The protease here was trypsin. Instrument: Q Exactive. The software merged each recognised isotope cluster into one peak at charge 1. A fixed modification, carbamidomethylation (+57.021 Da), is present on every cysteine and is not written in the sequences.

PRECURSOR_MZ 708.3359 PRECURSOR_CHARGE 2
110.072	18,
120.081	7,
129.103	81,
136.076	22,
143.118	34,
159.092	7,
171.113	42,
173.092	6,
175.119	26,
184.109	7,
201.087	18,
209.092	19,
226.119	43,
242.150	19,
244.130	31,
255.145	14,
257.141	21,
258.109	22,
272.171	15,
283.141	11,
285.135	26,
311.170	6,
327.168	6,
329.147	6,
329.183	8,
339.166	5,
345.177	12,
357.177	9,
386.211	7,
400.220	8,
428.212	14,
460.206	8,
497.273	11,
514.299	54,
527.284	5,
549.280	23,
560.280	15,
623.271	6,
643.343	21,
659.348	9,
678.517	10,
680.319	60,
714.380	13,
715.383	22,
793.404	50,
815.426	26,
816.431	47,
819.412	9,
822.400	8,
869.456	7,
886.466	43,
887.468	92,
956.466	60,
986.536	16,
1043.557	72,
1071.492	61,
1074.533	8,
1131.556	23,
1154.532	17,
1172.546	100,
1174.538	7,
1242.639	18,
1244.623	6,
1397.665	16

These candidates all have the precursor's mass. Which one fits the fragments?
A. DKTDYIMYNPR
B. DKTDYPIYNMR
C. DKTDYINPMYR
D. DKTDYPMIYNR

DKTDYIMYNPR, candidate A.

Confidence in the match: 99%
Fragment annotation:
136.076	immonium Y
175.119	y1
226.119	b2-18
244.130	b2
255.145	y2-17
272.171	y2
327.168	b3-18
345.177	b3
386.211	y3
460.206	b4
549.280	y4
623.271	b5
680.319	y5
793.404	y6
956.466	y7
1071.492	y8
1154.532	y9-18
1172.546	y9